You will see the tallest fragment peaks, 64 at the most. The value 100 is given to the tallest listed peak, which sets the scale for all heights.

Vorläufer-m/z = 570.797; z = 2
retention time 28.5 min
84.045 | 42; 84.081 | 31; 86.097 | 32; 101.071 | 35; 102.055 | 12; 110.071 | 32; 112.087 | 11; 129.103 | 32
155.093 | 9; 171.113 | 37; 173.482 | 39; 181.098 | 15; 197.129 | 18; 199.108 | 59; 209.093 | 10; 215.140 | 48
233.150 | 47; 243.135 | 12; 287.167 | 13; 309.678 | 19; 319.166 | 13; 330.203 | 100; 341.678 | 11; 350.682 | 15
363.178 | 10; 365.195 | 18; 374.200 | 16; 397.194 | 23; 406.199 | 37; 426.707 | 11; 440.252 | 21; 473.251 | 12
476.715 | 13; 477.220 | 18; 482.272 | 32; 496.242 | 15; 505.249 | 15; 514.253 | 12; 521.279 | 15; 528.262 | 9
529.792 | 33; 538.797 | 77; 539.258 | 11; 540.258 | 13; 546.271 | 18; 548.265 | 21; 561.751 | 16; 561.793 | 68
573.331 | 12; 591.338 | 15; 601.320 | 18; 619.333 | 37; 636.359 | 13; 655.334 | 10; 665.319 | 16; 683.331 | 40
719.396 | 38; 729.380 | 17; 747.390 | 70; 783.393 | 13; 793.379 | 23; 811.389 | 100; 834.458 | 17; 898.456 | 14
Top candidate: ELM(ox)RHQPTL
Confidence: 99%
PTMs: oxidation on M3
Elemental formula: C48H81N15O15S
Matched intensity: 68%
Cleavages seen: 6 of 8
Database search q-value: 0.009
Source protein: E3 ubiquitin-protein ligase HUWE1 (HUWE1, Q7Z6Z7)
Location: 665-673
Fragment assignments:
84.045 | 42 imm(E-18); 84.081 | 31 ?; 86.097 | 32 imm(L/I); 101.071 | 35 imm(Q); 102.055 | 12 a1; 110.071 | 32 imm(H); 112.087 | 11 imm(R-17); 129.103 | 32 ?
155.093 | 9 ?; 171.113 | 37 internal PT-28; 173.482 | 39 ?; 181.098 | 15 internal PT-18; 197.129 | 18 ?; 199.108 | 59 internal PT; 209.093 | 10 ?; 215.140 | 48 a2
233.150 | 47 y2; 243.135 | 12 b2; 287.167 | 13 ?; 309.678 | 19 ?; 319.166 | 13 ?; 330.203 | 100 y3; 341.678 | 11 ?; 350.682 | 15 ?
363.178 | 10 internal HQP; 365.195 | 18 ?; 374.200 | 16 ?; 397.194 | 23 b6-18^2+; 406.199 | 37 b6^2+; 426.707 | 11 ?; 440.252 | 21 y4-18; 473.251 | 12 ?
476.715 | 13 ?; 477.220 | 18 ?; 482.272 | 32 b4-64; 496.242 | 15 b8-18^2+; 505.249 | 15 b8^2+; 514.253 | 12 ?; 521.279 | 15 ?; 528.262 | 9 b4-18
529.792 | 33 ?; 538.797 | 77 prec-64^2+; 539.258 | 11 ?; 540.258 | 13 ?; 546.271 | 18 b4; 548.265 | 21 ?; 561.751 | 16 ?; 561.793 | 68 prec-18^2+
573.331 | 12 ?; 591.338 | 15 ?; 601.320 | 18 ?; 619.333 | 37 b5-64; 636.359 | 13 ?; 655.334 | 10 a5; 665.319 | 16 b5-18; 683.331 | 40 b5
719.396 | 38 ?; 729.380 | 17 ?; 747.390 | 70 b6-64; 783.393 | 13 a6; 793.379 | 23 b6-18; 811.389 | 100 b6; 834.458 | 17 y7-64; 898.456 | 14 y7

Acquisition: The biological source of the sample is Homo sapiens. Sample details: run type: fraction series; strain: SK-N-MC expressing HLA-A*02:01; material: cells; health: Ewing sarcoma; treatment: interferon gamma; dose: 100 IU/mL; time: 24 h; extract: HLA class I peptides (bb7.2 immunoprecipitation); fraction: 6. The analysis was done without digesting the sample with a protease. The spectra come from Orbitrap Fusion, and fragmentation was by HCD.